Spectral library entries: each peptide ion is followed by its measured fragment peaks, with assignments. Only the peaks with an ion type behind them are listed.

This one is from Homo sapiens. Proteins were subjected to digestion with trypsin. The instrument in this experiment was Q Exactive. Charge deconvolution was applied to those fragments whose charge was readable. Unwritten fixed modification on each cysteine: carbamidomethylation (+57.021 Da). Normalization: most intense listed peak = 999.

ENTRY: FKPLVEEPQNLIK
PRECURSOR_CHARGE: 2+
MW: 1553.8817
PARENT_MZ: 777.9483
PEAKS
1279.725	378 [y_11]
1069.587	214 [y_9]
970.517	198 [y_8]
841.480	91 [y_7]
823.467	44 [y_7-H2O]
712.434	254 [y_6]
704.412	18 [y_12++]
695.403	24 [y_6-NH3]
640.366	278 [y_11++]
568.298	63 [int. PLVEE]
566.325	22 [int. PQNLI]
453.244	48 [int. PQNL]
439.256	46 [int. PLVE]
438.311	16 [int. KPLV]
358.162	14 [int. VEE]
310.212	100 [int. PLV]
276.170	150 [b_2]
260.197	52 [y_2]
259.142	11 [b_2-NH3]
147.113	105 [y_1]
130.086	59 [y_1-NH3]
129.102	999 [y_1-H2O]
120.081	95 [immonium F]
P(correct): 99%